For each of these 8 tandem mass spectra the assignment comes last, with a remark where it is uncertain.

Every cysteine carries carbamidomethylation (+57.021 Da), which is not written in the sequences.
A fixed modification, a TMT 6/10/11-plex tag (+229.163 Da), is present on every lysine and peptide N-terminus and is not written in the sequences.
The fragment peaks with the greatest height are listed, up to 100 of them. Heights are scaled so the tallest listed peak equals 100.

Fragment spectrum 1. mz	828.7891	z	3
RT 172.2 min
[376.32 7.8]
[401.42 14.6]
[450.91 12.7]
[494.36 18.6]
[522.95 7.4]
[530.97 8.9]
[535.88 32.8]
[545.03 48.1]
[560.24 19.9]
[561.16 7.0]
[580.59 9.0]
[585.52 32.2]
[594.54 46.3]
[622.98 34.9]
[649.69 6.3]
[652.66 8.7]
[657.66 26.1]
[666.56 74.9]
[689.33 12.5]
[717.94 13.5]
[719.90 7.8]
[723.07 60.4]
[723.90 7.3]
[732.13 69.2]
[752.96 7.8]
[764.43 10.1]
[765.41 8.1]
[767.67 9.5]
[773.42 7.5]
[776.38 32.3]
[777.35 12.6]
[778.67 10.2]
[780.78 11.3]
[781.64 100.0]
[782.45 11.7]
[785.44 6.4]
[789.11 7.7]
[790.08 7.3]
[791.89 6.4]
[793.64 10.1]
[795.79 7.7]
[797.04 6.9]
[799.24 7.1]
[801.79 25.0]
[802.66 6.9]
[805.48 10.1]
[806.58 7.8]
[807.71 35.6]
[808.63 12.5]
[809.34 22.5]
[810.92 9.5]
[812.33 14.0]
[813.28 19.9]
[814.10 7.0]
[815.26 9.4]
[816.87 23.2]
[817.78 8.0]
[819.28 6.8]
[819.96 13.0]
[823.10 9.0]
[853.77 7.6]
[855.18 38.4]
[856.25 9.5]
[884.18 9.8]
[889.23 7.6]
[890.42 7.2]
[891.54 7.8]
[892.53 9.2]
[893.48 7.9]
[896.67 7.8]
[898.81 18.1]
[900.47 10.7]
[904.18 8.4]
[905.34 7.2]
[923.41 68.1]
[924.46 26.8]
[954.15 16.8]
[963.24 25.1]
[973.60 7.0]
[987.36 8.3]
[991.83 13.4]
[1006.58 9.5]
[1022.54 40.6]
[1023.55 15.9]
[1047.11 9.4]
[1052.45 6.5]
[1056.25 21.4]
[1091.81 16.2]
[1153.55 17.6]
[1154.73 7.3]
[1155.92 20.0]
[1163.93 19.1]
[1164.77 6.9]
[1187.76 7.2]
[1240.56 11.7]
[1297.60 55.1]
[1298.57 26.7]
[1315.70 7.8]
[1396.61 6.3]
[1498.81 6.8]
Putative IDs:
1. KTLVSTVGSMVFSEGEAQR, probability 99%
Labelled peaks: 401.42 -> b3²⁺, 450.91 -> b4²⁺, 494.36 -> b5²⁺, 545.03 -> b6²⁺, 560.24 -> y5, 561.16 -> y5 13C, 594.54 -> b7²⁺, 622.98 -> b8²⁺, 657.66 -> b9-H2O²⁺, 666.56 -> b9²⁺, 689.33 -> y6, 723.07 -> b10-H2O²⁺, 732.13 -> b10²⁺, 776.38 -> y7, 777.35 -> y7 13C, 781.64 -> b11²⁺, 823.10 -> p-H2O³⁺, 855.18 -> b12²⁺, 898.81 -> b13²⁺ or y17²⁺, 923.41 -> y8, 924.46 -> y8 13C, 954.15 -> b14-H2O²⁺, 963.24 -> b14²⁺, 991.83 -> b15²⁺, 1022.54 -> y9, 1023.55 -> y9 13C, 1047.11 -> b16-H2O²⁺, 1056.25 -> b16²⁺, 1091.81 -> b17²⁺, 1153.55 -> y10, 1154.73 -> y10 13C, 1155.92 -> b18²⁺, 1187.76 -> b7, 1240.56 -> y11, 1297.60 -> y12, 1298.57 -> y12 13C, 1396.61 -> y13

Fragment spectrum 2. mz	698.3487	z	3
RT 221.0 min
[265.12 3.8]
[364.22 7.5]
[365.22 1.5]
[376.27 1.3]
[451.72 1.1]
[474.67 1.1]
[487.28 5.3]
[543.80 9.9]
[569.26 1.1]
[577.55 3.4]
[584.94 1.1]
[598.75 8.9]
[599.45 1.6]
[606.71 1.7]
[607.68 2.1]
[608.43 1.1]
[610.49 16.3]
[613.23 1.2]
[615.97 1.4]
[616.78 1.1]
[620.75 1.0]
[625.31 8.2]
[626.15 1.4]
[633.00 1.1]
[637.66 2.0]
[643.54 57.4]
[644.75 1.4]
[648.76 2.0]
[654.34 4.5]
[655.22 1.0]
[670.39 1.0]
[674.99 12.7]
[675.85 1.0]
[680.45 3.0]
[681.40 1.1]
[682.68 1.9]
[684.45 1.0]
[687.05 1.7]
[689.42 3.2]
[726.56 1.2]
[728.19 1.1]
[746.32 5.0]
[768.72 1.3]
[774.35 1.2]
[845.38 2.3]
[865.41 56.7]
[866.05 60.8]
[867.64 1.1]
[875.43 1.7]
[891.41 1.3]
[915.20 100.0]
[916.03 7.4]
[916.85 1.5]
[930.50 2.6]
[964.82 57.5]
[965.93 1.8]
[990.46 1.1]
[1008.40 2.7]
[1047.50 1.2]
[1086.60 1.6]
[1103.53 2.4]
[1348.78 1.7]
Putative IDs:
1. DIEDFVQSSGEHGVVVF, probability 65%
Labelled peaks: 265.12 -> y2, 364.22 -> y3, 365.22 -> y3 13C, 625.31 -> b9²⁺, 654.34 -> b10²⁺, 865.41 -> b14²⁺, 915.20 -> b15²⁺, 964.82 -> b16²⁺

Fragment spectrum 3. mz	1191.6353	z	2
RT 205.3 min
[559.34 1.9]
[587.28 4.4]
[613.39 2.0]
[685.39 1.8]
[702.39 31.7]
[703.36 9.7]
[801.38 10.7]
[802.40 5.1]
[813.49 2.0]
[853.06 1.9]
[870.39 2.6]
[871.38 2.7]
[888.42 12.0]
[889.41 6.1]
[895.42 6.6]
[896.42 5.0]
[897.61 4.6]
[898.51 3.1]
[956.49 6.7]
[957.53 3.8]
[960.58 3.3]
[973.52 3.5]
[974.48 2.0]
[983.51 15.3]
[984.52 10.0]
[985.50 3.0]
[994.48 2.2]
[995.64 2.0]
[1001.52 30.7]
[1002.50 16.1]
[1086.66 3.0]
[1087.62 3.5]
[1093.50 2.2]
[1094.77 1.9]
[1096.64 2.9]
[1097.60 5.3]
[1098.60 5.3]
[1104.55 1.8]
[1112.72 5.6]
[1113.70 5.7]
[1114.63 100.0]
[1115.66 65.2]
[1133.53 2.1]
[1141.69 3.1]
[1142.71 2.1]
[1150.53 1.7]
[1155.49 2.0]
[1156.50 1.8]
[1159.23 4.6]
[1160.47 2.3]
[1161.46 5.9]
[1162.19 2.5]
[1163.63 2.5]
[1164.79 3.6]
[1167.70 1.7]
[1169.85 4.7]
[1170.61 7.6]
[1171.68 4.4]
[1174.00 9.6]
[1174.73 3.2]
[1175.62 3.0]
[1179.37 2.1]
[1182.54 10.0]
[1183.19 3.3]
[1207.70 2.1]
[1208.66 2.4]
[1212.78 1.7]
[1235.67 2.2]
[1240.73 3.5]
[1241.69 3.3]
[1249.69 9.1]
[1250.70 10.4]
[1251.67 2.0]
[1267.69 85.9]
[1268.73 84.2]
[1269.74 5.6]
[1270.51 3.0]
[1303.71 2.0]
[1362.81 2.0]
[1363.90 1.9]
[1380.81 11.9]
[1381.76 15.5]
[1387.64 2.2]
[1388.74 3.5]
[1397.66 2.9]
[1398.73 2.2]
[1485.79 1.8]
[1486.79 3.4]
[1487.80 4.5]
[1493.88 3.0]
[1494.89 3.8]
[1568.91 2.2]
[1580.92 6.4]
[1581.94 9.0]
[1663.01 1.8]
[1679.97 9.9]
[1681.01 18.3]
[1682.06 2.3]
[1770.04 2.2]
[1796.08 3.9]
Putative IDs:
1. NNEDVSIIPPLFTVSVDHR at M+1, probability 99%
Labelled peaks: 559.34 -> a3, 587.28 -> b3, 613.39 -> y5, 685.39 -> b4-NH3, 702.39 -> b4, 703.36 -> b4 13C, 801.38 -> b5, 802.40 -> b5 13C, 813.49 -> y7, 870.39 -> b6-H2O, 871.38 -> b6-NH3, 888.42 -> b6, 889.41 -> b6 13C, 960.58 -> y8, 973.52 -> a7, 983.51 -> b7-H2O, 1001.52 -> b7, 1002.50 -> b7 13C, 1086.66 -> a8, 1096.64 -> b8-H2O, 1097.60 -> b8-NH3, 1114.63 -> b8, 1115.66 -> b8 13C, 1170.61 -> y10, 1171.68 -> y10 13C, 1249.69 -> y11-H2O, 1250.70 -> y11-NH3, 1251.67 -> y11-NH3 13C, 1267.69 -> y11, 1268.73 -> y11 13C, 1362.81 -> y12-H2O, 1363.90 -> y12-H2O 13C, 1380.81 -> y12, 1493.88 -> y13, 1568.91 -> b12, 1580.92 -> y14, 1679.97 -> y15

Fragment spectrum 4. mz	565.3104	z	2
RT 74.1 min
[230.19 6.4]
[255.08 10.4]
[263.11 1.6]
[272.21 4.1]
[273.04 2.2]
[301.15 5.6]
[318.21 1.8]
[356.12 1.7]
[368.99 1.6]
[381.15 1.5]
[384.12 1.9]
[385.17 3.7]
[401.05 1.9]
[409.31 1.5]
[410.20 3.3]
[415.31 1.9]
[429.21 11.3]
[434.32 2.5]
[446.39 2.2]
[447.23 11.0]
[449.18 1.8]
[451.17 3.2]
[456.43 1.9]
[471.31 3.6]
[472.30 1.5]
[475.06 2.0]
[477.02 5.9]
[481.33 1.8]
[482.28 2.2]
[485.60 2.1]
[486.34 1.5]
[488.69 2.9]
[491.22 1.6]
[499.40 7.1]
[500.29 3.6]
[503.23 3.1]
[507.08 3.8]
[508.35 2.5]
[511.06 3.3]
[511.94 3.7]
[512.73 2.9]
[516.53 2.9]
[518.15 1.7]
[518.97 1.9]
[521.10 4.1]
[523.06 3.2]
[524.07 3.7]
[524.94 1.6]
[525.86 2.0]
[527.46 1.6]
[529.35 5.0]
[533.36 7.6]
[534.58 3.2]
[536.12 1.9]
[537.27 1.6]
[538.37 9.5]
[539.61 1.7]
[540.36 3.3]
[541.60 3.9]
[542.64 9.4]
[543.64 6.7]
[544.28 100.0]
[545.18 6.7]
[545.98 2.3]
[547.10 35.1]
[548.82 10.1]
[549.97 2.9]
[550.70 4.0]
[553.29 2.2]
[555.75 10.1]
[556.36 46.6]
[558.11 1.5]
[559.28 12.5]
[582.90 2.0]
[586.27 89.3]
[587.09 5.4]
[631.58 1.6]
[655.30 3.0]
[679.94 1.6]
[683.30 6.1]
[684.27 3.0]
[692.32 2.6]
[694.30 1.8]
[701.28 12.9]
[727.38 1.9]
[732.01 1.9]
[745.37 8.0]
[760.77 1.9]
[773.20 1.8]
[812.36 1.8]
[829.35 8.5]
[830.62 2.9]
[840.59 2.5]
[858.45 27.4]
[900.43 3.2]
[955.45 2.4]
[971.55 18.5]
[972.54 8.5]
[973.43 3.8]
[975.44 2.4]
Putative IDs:
1. AQN(+0.98)SNLPR, probability 99%
Labelled peaks: 255.08 -> y2-NH3, 272.21 -> y2, 301.15 -> b1, 385.17 -> y3, 429.21 -> b2, 482.28 -> y4-NH3, 544.28 -> b3, 545.18 -> b3 13C, 556.36 -> p-H2O²⁺, 586.27 -> y5, 587.09 -> y5 13C, 683.30 -> y6-H2O, 701.28 -> y6, 745.37 -> b5, 829.35 -> y7, 858.45 -> b6, 955.45 -> b7

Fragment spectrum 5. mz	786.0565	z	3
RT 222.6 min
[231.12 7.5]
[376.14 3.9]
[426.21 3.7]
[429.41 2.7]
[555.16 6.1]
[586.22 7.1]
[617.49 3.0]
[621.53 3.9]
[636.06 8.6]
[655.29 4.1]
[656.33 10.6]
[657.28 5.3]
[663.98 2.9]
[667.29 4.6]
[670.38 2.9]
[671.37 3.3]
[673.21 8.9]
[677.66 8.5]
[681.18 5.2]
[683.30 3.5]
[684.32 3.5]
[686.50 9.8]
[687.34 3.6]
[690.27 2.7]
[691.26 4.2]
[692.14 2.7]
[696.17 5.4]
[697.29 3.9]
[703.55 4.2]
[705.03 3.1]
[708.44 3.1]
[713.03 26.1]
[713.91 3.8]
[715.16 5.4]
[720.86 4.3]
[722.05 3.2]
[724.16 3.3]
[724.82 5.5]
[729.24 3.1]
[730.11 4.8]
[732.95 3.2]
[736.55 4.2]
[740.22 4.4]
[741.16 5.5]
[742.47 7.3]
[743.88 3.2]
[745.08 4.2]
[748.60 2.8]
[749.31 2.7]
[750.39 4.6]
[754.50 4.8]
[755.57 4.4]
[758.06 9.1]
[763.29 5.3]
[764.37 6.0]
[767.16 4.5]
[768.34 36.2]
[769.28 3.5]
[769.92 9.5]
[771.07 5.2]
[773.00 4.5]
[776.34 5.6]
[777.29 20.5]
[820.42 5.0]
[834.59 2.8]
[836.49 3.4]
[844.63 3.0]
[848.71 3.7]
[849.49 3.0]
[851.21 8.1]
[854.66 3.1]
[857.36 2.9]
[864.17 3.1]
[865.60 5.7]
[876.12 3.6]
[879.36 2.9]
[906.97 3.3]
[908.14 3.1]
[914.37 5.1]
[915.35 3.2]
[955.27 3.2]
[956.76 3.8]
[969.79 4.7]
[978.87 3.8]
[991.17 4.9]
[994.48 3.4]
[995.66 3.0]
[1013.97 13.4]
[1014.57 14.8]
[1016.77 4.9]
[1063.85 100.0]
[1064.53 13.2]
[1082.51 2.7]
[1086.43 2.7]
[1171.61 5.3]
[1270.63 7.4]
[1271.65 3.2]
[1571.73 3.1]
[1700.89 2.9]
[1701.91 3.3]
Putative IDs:
1. LGLGIDEDEVTAEEPSAAVPD, probability 90%
Labelled peaks: 231.12 -> y2, 636.06 -> b10²⁺, 656.33 -> y7, 657.28 -> y7 13C, 677.66 -> b11-H2O²⁺, 686.50 -> b11²⁺, 713.03 -> b12-H2O²⁺, 768.34 -> y8-NH3, 769.28 -> y8-NH3 13C, 777.29 -> b13-H2O²⁺, 851.21 -> b14²⁺, 914.37 -> y9, 915.35 -> y9 13C, 1013.97 -> b18²⁺, 1063.85 -> b19²⁺, 1086.43 -> y11, 1171.61 -> b9, 1270.63 -> b10, 1271.65 -> b10 13C, 1571.73 -> b13, 1700.89 -> b14, 1701.91 -> b14 13C

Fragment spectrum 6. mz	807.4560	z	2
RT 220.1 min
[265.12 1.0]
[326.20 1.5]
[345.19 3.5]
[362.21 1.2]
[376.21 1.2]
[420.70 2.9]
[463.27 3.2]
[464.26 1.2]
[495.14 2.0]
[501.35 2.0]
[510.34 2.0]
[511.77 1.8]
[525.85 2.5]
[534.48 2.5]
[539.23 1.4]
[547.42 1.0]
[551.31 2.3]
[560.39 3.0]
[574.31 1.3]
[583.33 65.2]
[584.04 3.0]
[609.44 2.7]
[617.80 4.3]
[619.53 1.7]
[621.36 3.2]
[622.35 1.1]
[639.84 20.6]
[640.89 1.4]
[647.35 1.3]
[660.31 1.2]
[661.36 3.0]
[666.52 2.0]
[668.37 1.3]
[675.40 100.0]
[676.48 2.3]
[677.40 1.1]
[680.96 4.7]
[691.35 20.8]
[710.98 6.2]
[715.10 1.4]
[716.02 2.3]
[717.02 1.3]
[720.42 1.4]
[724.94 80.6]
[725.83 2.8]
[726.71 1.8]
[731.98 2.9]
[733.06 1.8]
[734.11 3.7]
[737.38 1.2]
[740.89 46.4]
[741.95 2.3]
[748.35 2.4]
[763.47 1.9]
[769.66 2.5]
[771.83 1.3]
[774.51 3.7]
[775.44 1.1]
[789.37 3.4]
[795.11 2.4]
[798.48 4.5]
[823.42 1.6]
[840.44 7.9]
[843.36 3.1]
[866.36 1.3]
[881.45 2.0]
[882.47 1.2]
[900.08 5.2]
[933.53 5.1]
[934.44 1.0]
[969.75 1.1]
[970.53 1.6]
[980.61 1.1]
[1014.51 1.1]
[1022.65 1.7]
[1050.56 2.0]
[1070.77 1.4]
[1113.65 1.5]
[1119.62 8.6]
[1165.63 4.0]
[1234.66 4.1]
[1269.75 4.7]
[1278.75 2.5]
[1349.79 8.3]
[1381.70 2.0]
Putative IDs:
1. DRPIEPLDLAVF, probability 99%
Labelled peaks: 345.19 -> b1, 583.33 -> b8²⁺, 639.84 -> b9²⁺, 675.40 -> b10²⁺, 724.94 -> b11²⁺, 774.51 -> y7, 775.44 -> y7 13C, 798.48 -> p-H2O²⁺, 840.44 -> b5, 1050.56 -> b7, 1165.63 -> b8, 1269.75 -> y11, 1278.75 -> b9, 1349.79 -> b10

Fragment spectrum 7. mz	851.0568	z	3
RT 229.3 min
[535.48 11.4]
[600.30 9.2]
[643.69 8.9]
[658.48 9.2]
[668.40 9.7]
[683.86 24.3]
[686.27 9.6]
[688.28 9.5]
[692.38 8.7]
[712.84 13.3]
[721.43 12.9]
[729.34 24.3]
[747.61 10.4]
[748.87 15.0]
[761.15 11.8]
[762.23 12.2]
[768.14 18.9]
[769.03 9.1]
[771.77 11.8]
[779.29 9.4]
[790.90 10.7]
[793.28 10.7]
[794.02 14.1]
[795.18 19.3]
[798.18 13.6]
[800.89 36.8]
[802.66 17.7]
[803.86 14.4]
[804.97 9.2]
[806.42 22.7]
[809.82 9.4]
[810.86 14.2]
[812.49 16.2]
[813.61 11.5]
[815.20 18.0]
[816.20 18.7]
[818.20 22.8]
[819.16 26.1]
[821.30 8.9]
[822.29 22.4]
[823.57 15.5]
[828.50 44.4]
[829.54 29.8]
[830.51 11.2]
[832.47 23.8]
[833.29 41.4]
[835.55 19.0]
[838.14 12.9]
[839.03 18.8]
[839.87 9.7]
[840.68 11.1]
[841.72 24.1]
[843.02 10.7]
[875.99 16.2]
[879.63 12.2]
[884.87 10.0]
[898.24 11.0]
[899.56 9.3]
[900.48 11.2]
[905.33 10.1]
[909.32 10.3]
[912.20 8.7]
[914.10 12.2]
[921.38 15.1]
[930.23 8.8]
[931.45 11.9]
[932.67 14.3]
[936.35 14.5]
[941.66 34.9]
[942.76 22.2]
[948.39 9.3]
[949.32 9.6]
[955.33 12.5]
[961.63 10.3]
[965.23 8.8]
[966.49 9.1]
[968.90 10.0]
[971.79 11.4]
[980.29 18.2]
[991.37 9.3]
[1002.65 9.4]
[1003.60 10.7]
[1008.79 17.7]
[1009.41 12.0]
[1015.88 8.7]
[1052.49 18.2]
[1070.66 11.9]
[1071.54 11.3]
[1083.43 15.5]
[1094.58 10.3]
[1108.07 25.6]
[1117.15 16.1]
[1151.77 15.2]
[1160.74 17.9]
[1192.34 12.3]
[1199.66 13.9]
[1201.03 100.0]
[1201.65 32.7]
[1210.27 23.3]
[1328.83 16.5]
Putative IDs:
1. SIVEGIIEEEEEDEEGSESVN, probability 90%
Labelled peaks: 658.48 -> b4, 721.43 -> y7, 729.34 -> b11²⁺, 794.02 -> b12²⁺, 828.50 -> b6, 829.54 -> b6 13C, 833.29 -> y8-NH3, 941.66 -> b7, 942.76 -> b7 13C, 965.23 -> y9, 1070.66 -> b8, 1117.15 -> b18²⁺, 1160.74 -> b19²⁺, 1199.66 -> b9, 1201.03 -> b20-H2O²⁺, 1210.27 -> b20²⁺, 1328.83 -> b10

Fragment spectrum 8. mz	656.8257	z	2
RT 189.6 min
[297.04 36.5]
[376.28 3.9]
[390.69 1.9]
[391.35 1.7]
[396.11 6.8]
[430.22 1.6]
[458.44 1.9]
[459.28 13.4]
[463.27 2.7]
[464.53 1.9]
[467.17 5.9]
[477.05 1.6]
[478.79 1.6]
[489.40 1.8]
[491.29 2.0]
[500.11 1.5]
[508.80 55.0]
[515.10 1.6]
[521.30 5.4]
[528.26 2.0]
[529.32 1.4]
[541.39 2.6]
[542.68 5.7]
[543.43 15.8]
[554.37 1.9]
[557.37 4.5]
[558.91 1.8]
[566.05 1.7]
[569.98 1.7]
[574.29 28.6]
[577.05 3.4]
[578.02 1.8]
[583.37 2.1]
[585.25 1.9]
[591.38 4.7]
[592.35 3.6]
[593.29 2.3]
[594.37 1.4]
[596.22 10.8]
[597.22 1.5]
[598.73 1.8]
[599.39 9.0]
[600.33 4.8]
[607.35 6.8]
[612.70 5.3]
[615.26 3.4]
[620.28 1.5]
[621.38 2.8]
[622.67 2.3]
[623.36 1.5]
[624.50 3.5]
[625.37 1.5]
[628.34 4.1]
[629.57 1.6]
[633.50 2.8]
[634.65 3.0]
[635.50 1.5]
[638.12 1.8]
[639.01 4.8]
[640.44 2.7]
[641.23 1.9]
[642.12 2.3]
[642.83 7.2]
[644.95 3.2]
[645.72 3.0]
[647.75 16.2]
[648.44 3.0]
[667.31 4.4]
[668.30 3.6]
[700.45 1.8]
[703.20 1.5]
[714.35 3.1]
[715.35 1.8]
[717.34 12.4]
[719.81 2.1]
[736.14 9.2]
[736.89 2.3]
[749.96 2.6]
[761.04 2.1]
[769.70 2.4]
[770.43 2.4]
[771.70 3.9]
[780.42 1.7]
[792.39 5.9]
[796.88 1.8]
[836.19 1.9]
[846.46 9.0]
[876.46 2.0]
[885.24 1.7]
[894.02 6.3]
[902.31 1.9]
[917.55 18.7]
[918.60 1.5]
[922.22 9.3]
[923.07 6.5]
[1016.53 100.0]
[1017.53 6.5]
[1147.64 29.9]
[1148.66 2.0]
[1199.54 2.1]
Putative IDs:
1. GSFPVEAVMM(+15.99), probability 99%
Labelled peaks: 297.04 -> y2, 396.11 -> y3, 467.17 -> y4, 521.30 -> b3, 596.22 -> y5, 597.22 -> y5 13C, 647.75 -> p-H2O²⁺, 717.34 -> b5, 792.39 -> y7, 846.46 -> b6, 917.55 -> b7, 918.60 -> b7 13C, 1016.53 -> b8, 1017.53 -> b8 13C, 1147.64 -> b9, 1148.66 -> b9 13C

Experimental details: Organism of origin: Rattus norvegicus. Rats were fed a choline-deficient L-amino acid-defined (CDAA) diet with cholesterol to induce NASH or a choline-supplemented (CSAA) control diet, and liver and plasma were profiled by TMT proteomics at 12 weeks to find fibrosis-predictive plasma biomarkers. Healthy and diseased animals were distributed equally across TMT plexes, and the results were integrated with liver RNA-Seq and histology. Sample details: strain: Han Wistar (RjHan:WI); time: 12 weeks on diet; diet: CDAA and CSAA animals mixed in one TMT plex. Enzymatic digestion was performed using trypsin. Note that the data were acquired on Orbitrap Fusion Lumos with CID fragmentation. Expect fragment mass errors of up to 0.5 m/z.